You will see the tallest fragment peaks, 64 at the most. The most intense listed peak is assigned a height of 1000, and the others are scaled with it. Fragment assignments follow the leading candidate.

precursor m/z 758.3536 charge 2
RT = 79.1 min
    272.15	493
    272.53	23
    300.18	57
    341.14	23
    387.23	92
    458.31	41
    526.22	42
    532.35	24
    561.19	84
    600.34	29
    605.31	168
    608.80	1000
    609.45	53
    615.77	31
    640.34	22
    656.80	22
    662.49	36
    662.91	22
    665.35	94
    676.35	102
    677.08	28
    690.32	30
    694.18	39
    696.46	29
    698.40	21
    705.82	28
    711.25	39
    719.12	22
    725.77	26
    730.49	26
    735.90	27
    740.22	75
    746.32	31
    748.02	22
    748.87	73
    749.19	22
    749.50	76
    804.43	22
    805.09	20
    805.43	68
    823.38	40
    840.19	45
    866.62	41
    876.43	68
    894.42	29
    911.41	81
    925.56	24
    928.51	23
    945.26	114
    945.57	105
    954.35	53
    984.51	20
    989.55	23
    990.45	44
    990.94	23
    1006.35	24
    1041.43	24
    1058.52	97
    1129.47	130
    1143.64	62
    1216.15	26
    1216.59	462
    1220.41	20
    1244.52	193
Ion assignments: 387.23 [y3], 458.31 [y4], 605.31 [y5], 676.35 [y6], 805.43 [y7], 876.43 [y8], 990.45 [y9], 1216.59 [y11], 608.80 [y11 2+], 665.35 [y12 2+], 300.18 [b3], 526.22 [b5], 640.34 [b6], 711.25 [b7], 911.41 [b9], 1058.52 [b10], 1129.47 [b11], 1244.52 [b12], 823.38 [b8-NH3], 894.42 [b9-NH3], 1041.43 [b10-NH3], 272.15 [y2 or a3], 749.50 [prec-H2O 2+]
Hits:
1. DALPENAEAFADPR	very high
Mods: none
Formula: C65H98N18O24
Calculated mass: 1514.7001 Da
Precursor error: -4.9 ppm
Share of listed intensity explained: 70%
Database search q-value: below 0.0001
Organism: Prymnesium parvum
Order taken from the database: D1-A2, P4-E5, P13-R14

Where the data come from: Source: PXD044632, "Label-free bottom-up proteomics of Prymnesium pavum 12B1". The sample analysed here came from Prymnesium parvum. Experimental condition: strain: 12B1; material: lyophilized cell pellet; extract: tryptic peptides (urea/SDS lysate). Digestion of the proteins employed trypsin. Instrument and fragmentation method: Orbitrap Fusion, CID. Fragment tolerance: 0.5 m/z.